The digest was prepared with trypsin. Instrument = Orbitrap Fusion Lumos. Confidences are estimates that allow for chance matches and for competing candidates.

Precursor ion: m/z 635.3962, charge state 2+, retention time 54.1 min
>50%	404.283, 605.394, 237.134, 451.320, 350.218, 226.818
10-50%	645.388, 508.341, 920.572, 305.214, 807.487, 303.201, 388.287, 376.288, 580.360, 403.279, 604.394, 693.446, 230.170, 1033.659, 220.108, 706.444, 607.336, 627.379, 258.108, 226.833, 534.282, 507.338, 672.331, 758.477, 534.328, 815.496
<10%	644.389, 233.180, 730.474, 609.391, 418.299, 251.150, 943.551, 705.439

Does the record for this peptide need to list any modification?
Yes, the peptide has a TMTpro tag on K8.

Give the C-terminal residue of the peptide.
The residue is lysine (K).

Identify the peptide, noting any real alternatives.
VHIINLEK[TMTpro] - 99%

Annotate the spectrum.
mz,ion
237.134,b(2)
305.214,intact tag
350.218,b(3)
451.320,y(1)
580.360,y(2)
693.446,y(3)
807.487,y(4)
920.572,y(5)
1033.659,y(6)

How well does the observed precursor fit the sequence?
Error in ppm: +0.1 (calculated m/z 635.3961).

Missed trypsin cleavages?
Count: 0.